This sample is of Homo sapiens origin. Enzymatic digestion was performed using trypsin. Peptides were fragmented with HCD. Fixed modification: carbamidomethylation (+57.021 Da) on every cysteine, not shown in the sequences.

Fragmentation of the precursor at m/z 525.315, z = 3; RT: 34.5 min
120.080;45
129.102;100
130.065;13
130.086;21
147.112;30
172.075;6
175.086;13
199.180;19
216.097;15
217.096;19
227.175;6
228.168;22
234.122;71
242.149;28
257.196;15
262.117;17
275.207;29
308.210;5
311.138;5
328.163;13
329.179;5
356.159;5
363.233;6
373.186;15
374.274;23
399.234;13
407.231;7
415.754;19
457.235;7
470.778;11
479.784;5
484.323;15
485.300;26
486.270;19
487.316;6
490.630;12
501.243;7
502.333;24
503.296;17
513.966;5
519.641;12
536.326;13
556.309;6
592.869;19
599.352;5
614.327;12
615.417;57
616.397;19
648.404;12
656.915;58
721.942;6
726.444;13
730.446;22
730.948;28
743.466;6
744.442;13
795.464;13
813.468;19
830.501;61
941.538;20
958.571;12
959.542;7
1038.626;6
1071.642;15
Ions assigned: {"147.112": "y1 +K", "275.207": "y2 +K", "374.274": "y3 +V", "502.333": "y4 +Q", "615.417": "y5 +L", "308.210": "y5 2+", "743.466": "y6 +Q", "830.501": "y7 +S", "415.754": "y7 2+", "958.571": "y8 +Q", "479.784": "y8 2+", "1071.642": "y9 +L", "536.326": "y9 2+", "592.869": "y10 2+ +L", "656.915": "y11 2+ +K", "730.446": "y12 2+ +F", "262.117": "b2 +NF", "503.296": "b4 +KL", "744.442": "b6 +LQ", "959.542": "b8 +SQ", "129.102": "y1-H2O", "130.086": "y1-NH3", "257.196": "y2-H2O", "484.323": "y4-H2O", "485.300": "y4-NH3", "726.444": "y6-NH3", "941.538": "y8-NH3", "470.778": "y8-H2O 2+", "648.404": "y11-NH3 2+", "721.942": "y12-NH3 2+", "373.186": "b3-NH3", "486.270": "b4-NH3", "599.352": "b5-NH3", "813.468": "b7-H2O", "407.231": "b7-H2O 2+", "234.122": "a2", "519.641": "p-NH3 3+", "199.180": "int(LL-CO)", "216.097": "int(QS)", "227.175": "int(LL)", "228.168": "int(VK)", "242.149": "int(LQ)", "329.179": "int(LQS)", "457.235": "int(LQSQ)", "120.080": "F immonium", "730.948": "y12 2+ isotope"}
Candidates:
1. NFKLLQSQLQVKK | very high, 99%
Molecular formula: C72H124N20O19
Calculated mass: 1572.9352 Da
Bond coverage: 12 of 12
Residues the ladder does not order: none